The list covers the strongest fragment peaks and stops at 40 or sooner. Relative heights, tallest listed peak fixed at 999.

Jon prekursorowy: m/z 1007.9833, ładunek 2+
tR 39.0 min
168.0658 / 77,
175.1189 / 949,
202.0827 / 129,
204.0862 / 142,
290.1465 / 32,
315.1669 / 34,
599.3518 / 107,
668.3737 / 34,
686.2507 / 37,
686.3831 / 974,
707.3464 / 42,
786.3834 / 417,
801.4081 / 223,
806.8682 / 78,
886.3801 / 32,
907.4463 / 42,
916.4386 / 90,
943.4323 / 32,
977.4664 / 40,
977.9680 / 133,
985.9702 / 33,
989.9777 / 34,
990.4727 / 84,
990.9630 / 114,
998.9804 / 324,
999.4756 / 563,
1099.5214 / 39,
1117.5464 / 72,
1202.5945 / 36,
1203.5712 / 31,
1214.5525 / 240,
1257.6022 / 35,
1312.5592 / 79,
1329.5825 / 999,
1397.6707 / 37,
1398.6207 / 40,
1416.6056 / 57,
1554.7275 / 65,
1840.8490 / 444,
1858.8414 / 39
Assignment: SNLEGTGHFRDDSPVLDR
Certainty: secure, 99%
Mods: none
Explained intensity: 86%
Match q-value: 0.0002
Measured neutral mass: 2013.952 Da
Residues the ladder does not order: S1-N2, G5-T6, G7-F9, P14-V15
Marked peaks: 175.1189: y1 | 202.0827: b2 | 290.1465: y2 | 315.1669: b3 | 599.3518: y5 | 668.3737: y6-H2O | 686.3831: y6 | 707.3464: y12++ | 786.3834: y14++ | 801.4081: y7 | 806.8682: b15++ | 907.4463: y16++ | 916.4386: y8 | 943.4323: b9 | 998.9804: precursor-H2O++ | 999.4756: precursor-NH3++ | 1099.5214: b10 | 1214.5525: b11 | 1312.5592: b12-NH3 | 1329.5825: b12 | 1416.6056: b13 | 1554.7275: y14-NH3 | 1840.8490: b17

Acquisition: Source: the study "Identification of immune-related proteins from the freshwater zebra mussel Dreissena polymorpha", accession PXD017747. The sample analysed here came from Dreissena polymorpha. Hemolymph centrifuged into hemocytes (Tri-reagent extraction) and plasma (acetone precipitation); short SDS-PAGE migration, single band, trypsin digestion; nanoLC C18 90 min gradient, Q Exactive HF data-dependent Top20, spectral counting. Protein digestion was performed with trypsin. Analysis was carried out on Q Exactive HF.